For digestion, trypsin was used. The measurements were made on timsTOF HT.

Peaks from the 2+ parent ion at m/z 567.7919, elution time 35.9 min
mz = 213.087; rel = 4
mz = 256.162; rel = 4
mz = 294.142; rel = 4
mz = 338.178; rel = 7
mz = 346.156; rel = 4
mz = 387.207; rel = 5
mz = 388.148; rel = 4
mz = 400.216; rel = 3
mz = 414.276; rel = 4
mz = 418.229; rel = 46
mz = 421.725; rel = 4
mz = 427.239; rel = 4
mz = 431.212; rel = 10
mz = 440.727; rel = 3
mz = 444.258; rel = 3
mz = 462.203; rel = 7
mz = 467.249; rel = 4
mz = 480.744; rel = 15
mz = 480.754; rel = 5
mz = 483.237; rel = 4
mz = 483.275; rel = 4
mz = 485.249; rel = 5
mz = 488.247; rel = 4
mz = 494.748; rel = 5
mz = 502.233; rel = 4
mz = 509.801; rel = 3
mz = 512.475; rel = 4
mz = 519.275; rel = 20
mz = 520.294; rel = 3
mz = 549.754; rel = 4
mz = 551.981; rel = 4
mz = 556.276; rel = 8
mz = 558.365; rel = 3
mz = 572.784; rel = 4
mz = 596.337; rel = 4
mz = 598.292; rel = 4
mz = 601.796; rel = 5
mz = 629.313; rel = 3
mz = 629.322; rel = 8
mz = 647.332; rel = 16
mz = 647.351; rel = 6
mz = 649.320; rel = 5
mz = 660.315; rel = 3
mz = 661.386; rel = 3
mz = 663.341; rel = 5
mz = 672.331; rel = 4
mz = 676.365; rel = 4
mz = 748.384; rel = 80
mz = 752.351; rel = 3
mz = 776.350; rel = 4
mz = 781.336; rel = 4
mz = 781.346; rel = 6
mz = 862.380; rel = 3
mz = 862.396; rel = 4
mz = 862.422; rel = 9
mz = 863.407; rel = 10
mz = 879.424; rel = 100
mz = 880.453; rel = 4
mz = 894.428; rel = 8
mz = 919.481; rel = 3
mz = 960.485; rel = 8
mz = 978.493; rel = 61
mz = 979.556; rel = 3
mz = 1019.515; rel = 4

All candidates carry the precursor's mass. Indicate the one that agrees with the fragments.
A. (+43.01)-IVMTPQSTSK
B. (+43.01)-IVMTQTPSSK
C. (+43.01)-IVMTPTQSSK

Candidate B: (+43.01)-IVMTQTPSSK.

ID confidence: high, 90%
Peak labels: b2 (256.16) | b3 (387.21) | y4-H2O (400.22) | y4 (418.23) | y8-H2O(2+) (431.21) | internal MTQT (462.20) | y9-H2O(2+) (480.74) | b4 (488.25) | y5 (519.28) | b5-H2O (598.29) | y6-H2O (629.32) | y6 (647.33) | y7 (748.38) | y8-NH3 (862.40) | y8 (879.42) | y9-H2O (960.49) | y9 (978.49)